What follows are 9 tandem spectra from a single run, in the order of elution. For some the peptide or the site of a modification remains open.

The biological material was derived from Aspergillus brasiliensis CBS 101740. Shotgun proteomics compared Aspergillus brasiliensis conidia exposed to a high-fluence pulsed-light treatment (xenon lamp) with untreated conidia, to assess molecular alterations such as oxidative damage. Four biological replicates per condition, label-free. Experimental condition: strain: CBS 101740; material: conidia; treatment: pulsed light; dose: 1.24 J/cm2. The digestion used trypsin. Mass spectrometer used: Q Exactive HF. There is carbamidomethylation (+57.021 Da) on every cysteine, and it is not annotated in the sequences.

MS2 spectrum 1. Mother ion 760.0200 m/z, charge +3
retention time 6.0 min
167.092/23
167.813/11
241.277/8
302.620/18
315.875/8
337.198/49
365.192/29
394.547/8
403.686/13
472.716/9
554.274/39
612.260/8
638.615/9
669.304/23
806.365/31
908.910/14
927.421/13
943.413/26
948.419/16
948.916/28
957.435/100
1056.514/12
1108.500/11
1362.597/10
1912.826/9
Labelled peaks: [(554.274, "y(5)"), (669.304, "y(6)"), (806.365, "y(7)"), (403.686, "y(7)++"), (943.413, "y(8)"), (1056.514, "y(9)"), (908.910, "y(17)++"), (957.435, "y(18)++"), (365.192, "b(4)"), (948.419, "y(18)-H2O++"), (948.916, "y(18)-NH3++"), (337.198, "a(4)")]
Best match: GLGHPGSGQTSNELHHDGQHGR - 0.90
PTMs: none
Monoisotopic mass: 2277.0384 Da
Error: -0.1 ppm
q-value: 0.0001
Protein match: Uncharacterized protein (ASPBRDRAFT_452865, A0A1L9US92)
Neutral mass: 2277.038 Da

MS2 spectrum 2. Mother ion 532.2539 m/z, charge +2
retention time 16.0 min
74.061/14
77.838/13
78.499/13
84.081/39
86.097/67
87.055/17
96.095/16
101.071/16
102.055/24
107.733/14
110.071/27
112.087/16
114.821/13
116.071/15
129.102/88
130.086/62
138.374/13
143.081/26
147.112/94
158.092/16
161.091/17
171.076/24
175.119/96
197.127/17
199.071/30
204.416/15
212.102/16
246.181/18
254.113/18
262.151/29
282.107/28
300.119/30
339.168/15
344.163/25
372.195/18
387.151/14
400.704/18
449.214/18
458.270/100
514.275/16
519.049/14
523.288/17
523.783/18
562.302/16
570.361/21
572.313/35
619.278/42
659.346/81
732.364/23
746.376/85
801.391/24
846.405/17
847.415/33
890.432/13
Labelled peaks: [(175.119, "y(1)"), (262.151, "y(2)"), (458.270, "y(4)"), (572.313, "y(5)"), (659.346, "y(6)"), (746.376, "y(7)"), (847.415, "y(8)"), (158.092, "y(1)-NH3"), (199.071, "b(2)-H2O"), (300.119, "b(3)-H2O"), (387.151, "b(4)-H2O"), (102.055, "a(1)"), (74.061, "imm T"), (87.055, "imm N"), (112.087, "imm R-NH3")]
Best match: [Acetyl]-SSTSSNPVSR - 0.99
PTMs: acetylation on the N-terminus
Monoisotopic mass: 1062.4942 Da
Error: -0.9 ppm
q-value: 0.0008
Protein match: Uncharacterized protein (ASPBRDRAFT_36534, A0A1L9V028)
Neutral mass: 1062.493 Da

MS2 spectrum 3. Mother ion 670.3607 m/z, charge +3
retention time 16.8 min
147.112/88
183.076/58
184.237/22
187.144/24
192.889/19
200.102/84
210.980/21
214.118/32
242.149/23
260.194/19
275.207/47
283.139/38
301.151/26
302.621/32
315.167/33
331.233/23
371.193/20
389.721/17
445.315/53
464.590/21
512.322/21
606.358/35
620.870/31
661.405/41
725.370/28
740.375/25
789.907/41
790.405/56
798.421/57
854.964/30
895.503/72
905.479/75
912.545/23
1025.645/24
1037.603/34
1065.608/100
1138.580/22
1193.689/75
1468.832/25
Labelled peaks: [(147.112, "y(1)"), (260.194, "y(2)"), (331.233, "y(3)"), (512.322, "y(9)++"), (798.421, "y(14)++"), (854.964, "y(15)++"), (905.479, "y(16)++"), (200.102, "b(2)"), (301.151, "b(3)"), (789.907, "y(14)-NH3++"), (183.076, "b(2)-NH3"), (283.139, "b(3)-H2O"), (242.149, "internal-AVA"), (371.193, "internal-LQE"), (790.405, "y(14)-NH3++ iso1")]
Best match: AQTLQEAEDKHKEAVALK - 0.90
PTMs: none
Monoisotopic mass: 2008.0589 Da
Error: +0.7 ppm
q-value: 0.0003
Protein match: Eukaryotic translation initiation factor 3 subunit A (TIF32, A0A1L9UTE8)
Neutral mass: 2008.060 Da
Likely also present: VNTLVRPDGLKK/2 at m/z 670.41, with b(2) 214.118, y(2) 275.207, b(3) 315.167, y(4) 445.315, b(8) 895.503, y(9) 1025.645, b(10) 1065.608, b(11) 1193.689

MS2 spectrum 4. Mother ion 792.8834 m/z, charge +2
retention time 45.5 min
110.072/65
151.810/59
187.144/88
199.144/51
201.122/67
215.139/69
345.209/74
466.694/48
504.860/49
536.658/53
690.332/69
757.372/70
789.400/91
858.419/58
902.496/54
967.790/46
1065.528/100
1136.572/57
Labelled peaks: [(345.209, "y(3)"), (690.332, "y(6)"), (789.400, "y(7)"), (902.496, "y(8)"), (1065.528, "y(9)"), (1136.572, "y(10)")]
Best match: GNNYAYLVTDEPTK - 0.90
PTMs: none
Monoisotopic mass: 1583.7468 Da
Error: +3.5 ppm
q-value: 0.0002
Protein match: hydroxyacylglutathione hydrolase (ASPBRDRAFT_202333, A0A1L9V054)
Neutral mass: 1583.752 Da

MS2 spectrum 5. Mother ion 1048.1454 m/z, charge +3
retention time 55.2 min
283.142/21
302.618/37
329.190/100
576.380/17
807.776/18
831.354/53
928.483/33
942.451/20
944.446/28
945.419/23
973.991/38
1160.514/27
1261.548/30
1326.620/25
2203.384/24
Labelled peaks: [(329.190, "y(3)"), (831.354, "y(8)"), (944.446, "y(9)"), (1160.514, "y(11)"), (1261.548, "y(12)"), (928.483, "b(9)"), (1326.620, "b(13)")]
Best match: GTNLKEGDIPDDAPNASWTTDIGSENDPGR - 0.60
Neutral mass: 3141.414 Da

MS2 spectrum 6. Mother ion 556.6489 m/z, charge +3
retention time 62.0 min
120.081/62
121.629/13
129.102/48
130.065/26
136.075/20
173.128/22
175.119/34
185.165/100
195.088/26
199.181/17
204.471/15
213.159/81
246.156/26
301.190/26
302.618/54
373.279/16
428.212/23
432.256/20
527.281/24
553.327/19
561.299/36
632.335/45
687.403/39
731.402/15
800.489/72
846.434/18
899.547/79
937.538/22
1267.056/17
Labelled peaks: [(175.119, "y(1)"), (432.256, "y(4)"), (561.299, "y(5)"), (632.335, "y(6)"), (731.402, "y(7)"), (846.434, "y(8)"), (553.327, "b(5)"), (937.538, "b(9)")]
Best match: KDPIVIGVDVAEGSLR - 0.90
PTMs: none
Monoisotopic mass: 1666.9254 Da
Error: -0.3 ppm
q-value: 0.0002
Protein match: Eukaryotic translation initiation factor 5B (ASPBRDRAFT_193814, A0A1L9UTS9)
Neutral mass: 1666.925 Da

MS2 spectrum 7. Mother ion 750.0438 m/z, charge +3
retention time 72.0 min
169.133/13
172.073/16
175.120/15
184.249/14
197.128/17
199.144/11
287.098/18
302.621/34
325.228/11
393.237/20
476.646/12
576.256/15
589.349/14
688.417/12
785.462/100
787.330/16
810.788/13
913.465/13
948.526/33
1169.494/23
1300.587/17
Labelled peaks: [(175.120, "y(1)"), (589.349, "y(5)"), (688.417, "y(6)"), (785.462, "y(7)"), (393.237, "y(7)++"), (948.526, "y(8)"), (1300.587, "b(12)"), (1169.494, "b(11)-H2O"), (169.133, "internal-PV-CO"), (197.128, "internal-PV")]
Best match: TGDVRPDEDTTLYPVMLGLR - 0.90
PTMs: none
Monoisotopic mass: 2247.1205 Da
Error: -4.9 ppm
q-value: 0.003
Protein match: Aminopeptidase (ASPBRDRAFT_55767, A0A1L9UHS6)
Neutral mass: 2247.110 Da

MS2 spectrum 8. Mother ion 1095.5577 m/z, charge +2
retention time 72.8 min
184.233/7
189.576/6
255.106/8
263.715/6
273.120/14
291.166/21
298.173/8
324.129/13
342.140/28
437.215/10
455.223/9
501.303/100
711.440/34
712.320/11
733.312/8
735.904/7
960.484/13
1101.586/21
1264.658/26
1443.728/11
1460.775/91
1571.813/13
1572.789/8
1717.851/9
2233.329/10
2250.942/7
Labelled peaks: [(291.166, "y(3)"), (501.303, "y(5)"), (711.440, "y(7)"), (1101.586, "y(10)"), (1264.658, "y(11)"), (1460.775, "y(13)"), (273.120, "b(3)"), (1571.813, "y(14)-NH3"), (255.106, "b(3)-H2O"), (342.140, "b(4)-H2O"), (455.223, "b(5)-H2O"), (712.320, "b(7)-H2O"), (298.173, "internal-PLS")]
Best match: NGTSIEQPVYFENPIPLSGK - 0.90
PTMs: none
Monoisotopic mass: 2189.1004 Da
Error: +0.2 ppm
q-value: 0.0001
Protein match: Fatty acid synthase subunit beta (ASPBRDRAFT_194025, A0A1L9UV02)
Neutral mass: 2189.101 Da

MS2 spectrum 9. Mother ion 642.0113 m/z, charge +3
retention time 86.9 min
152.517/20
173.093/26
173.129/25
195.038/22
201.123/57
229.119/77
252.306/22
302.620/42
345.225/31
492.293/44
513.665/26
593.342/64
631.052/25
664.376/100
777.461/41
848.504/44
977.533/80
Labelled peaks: [(345.225, "y(3)"), (492.293, "y(4)"), (593.342, "y(5)"), (664.376, "y(6)"), (777.461, "y(7)"), (848.504, "y(8)"), (229.119, "b(2)"), (201.123, "a(2)"), (173.093, "internal-AT")]
Best match: VEATAFQTVEALATFVAR - 0.90
PTMs: none
Monoisotopic mass: 1923.0102 Da
Error: +1.0 ppm
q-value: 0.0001
Protein match: dihydroneopterin aldolase (ASPBRDRAFT_125285, A0A1L9UK33)
Neutral mass: 1923.012 Da